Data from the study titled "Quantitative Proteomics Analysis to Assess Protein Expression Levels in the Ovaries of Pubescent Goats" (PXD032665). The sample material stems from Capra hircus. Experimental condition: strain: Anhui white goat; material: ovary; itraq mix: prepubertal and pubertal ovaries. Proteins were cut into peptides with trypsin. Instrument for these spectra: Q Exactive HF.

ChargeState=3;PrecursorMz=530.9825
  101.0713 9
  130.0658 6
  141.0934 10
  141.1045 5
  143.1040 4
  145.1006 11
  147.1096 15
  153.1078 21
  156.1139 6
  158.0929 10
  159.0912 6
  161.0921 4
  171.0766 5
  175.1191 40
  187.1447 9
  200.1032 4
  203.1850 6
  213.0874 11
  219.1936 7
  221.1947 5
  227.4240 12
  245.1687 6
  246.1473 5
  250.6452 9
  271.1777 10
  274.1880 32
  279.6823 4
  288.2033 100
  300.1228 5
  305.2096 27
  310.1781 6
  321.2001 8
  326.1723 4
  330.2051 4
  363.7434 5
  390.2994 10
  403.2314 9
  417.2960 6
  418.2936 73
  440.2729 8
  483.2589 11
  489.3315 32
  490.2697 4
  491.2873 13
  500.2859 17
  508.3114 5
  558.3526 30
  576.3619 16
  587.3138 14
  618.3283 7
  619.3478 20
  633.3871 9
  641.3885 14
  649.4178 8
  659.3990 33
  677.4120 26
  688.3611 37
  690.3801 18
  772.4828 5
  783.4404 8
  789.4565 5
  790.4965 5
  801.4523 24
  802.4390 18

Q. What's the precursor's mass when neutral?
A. Result 1589.926 Da; calc: (m/z − 1.00728) × 3.

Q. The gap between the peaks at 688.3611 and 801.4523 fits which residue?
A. A gap of 113.0912 fits leucine or isoleucine (L/I), residue mass 113.0841.

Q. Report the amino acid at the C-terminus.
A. It is arginine (R).

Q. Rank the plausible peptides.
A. [iTRAQ8plex]-IASTILTSPDLR
Confidence: almost certain

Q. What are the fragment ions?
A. 158.0929: y1-NH3, 175.1191: y1, 213.0874: int(PD), 250.6452: y4++, 271.1777: y2-NH3, 288.2033: y2, 305.2096: intact tag, 326.1723: int(PDL), 390.2994: a1, 403.2314: y3, 418.2936: b1, 483.2589: y4-NH3, 489.3315: b2, 500.2859: y4, 558.3526: b3-H2O, 576.3619: b3, 587.3138: y5, 649.4178: a4, 659.3990: b4-H2O, 677.4120: b4, 688.3611: y6, 772.4828: b5-H2O, 783.4404: y7-H2O, 790.4965: b5, 801.4523: y7